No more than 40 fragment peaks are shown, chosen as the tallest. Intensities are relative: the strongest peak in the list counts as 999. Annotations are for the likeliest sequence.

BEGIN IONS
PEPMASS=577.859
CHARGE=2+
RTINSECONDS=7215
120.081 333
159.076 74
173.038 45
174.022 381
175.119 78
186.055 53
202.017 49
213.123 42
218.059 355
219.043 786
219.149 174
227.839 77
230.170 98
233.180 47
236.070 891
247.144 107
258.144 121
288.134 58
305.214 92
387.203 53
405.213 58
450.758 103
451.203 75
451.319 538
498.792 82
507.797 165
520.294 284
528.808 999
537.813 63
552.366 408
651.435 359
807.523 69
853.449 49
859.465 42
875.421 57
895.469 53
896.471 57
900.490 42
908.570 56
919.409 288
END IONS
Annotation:
* 451.319 = y1 +K[TMTpro]
* 552.366 = y2 +T
* 651.435 = y3 +V
* 807.523 = y5 +GV
* 908.570 = y6 +T
* 247.144 = b2 +VF
* 405.213 = b4 +TG
* 387.203 = b4-18
* 219.149 = a2
* 258.144 = int TGV
* 120.081 = F immonium
* 305.214 = tag ion
Top candidate: VFTGVVTK[TMTpro], 99%
Chemical formula: C48[13C]7H92N10[15N]2O14; Calculated monoisotopic mass: 1153.7032 Da; Backbone bonds with an ion: 6 of 7; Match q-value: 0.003; Species: Homo sapiens; Precursor neutral mass: 1153.703 Da; Order not fixed by the main ion series: V1-F2

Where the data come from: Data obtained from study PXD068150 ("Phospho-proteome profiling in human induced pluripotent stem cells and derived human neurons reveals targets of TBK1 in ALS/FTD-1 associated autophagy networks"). The sample material stems from Homo sapiens. Cell pellets lysed in guanidine HCl, reduced, alkylated, LysC/trypsin digested, TMTpro 18-plex labelled and pooled; TiO2 phosphopeptide enrichment with flow-through kept; high-pH reversed-phase fractionation; Orbitrap LC-MS/MS with HCD MS2. Sample conditions: method: TMTpro 18-plex, Orbitrap HCD MS2. The proteins underwent trypsin digestion. Precursors were fragmented using HCD.